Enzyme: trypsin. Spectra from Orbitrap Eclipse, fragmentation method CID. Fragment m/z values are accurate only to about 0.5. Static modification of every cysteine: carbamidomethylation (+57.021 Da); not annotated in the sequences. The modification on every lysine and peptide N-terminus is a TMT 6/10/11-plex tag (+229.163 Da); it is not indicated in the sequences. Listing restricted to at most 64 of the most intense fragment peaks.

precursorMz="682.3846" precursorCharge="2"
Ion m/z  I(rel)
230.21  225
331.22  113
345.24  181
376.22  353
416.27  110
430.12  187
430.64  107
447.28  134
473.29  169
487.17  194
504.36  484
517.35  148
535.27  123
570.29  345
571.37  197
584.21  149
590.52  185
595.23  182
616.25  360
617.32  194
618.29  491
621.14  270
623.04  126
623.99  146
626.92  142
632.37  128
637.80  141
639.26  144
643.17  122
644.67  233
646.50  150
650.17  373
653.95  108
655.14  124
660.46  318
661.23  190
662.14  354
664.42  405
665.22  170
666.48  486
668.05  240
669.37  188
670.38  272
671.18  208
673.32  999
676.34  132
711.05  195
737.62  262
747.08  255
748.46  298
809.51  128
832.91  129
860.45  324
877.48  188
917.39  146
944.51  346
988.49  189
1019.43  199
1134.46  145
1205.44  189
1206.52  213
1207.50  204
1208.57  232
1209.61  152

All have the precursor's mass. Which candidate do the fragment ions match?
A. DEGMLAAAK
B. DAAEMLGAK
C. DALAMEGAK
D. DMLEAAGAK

It's B: DAAEMLGAK.

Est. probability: 99%
Annotation:
- 345.24: b1
- 376.22: y1
- 416.27: b2
- 447.28: y2
- 487.17: b3
- 504.36: y3
- 616.25: b4
- 673.32: prec-H2O^2+
- 748.46: y5
- 860.45: b6
- 877.48: y6
- 917.39: b7
- 988.49: b8
- 1019.43: y8